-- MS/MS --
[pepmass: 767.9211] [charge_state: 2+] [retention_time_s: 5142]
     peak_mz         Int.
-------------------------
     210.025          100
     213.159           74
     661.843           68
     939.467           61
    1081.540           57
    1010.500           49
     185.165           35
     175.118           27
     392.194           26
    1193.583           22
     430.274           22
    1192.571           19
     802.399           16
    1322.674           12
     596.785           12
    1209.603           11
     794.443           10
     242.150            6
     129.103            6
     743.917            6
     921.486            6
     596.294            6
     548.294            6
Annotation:
  175.118 y1 +R
  430.274 y4 +LAA
  802.399 y7 +EQD
  939.467 y8 +H
  1010.500 y9 +A
  1081.540 y10 +A
  1209.603 y11 +Q
  1322.674 y12 +L
  661.843 y12 2+
  213.159 b2 +IV
  1192.571 y11-NH3
  596.294 y11-H2O 2+
  596.785 y11-NH3 2+
  185.165 a2
  242.150 internal LQ
  1193.583 y11-NH3 iso1
Proposed peptides: {"IVLQAAHEQDLAAR": "near certain"}
Modified residues: none | Calculated mass: 1533.8263 Da | Precursor mass error: +0.9 ppm | Share of listed intensity explained: 76% | Bonds covered: 8 of 13 | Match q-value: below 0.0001 | From protein: Arginine--tRNA ligase (argS, Q88CU1) | Observed mass: 1533.828 Da | Residues the ladder does not order: I1-V2, E8-D10, L11-A13

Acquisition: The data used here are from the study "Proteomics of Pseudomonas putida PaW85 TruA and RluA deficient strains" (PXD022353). Sample source (organism): Pseudomonas putida KT2440. Sample details: strain: PaW85 (KT2440 isogenic); material: whole cells; genotype: rluA deletion; medium: M9 glucose + casamino acids; time: mid-log phase. The digestion used trypsin. Mass spectrometer used: LTQ Orbitrap XL.